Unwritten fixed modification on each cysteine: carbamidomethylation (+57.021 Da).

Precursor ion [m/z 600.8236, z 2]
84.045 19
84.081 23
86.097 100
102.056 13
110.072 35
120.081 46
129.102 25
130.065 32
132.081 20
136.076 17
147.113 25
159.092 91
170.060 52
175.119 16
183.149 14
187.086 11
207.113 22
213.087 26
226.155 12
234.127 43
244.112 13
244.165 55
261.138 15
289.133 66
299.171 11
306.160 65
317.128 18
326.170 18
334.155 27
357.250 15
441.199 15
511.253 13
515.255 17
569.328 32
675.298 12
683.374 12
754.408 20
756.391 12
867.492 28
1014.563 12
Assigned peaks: y1 +K = 147.113; y2 +P = 244.165; y3 +L = 357.250; y5 +PD = 569.328; y6 +N = 683.374; y7 +A = 754.408; y8 +L = 867.492; y9 +F = 1014.563; b2 +WF = 334.155; y1-H2O = 129.102; y2-H2O = 226.155; a2 = 306.160; internal PD = 213.087; internal LAN = 299.171; internal PDL = 326.170; imm(K-NH3) = 84.081; imm(L/I) = 86.097; imm(F) = 120.081; imm(W) = 159.092
ID: WFLANPDLPK
Reliability: 99%
Alternatives: nothing close
PTMs: none | Molecular formula: C59H85N13O14 | Theoretical neutral mass: 1199.6339 Da | Bonds covered: 8 of 9 | Species: Glycine max | Order not shown by the fragments: P6-D7

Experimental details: The sample was prepared from Glycine max. Recorded for this sample: material: leaf; setting: growth chamber, vermiculite; time: 28 days after planting. Digest: trypsin. The instrument was Q Exactive HF.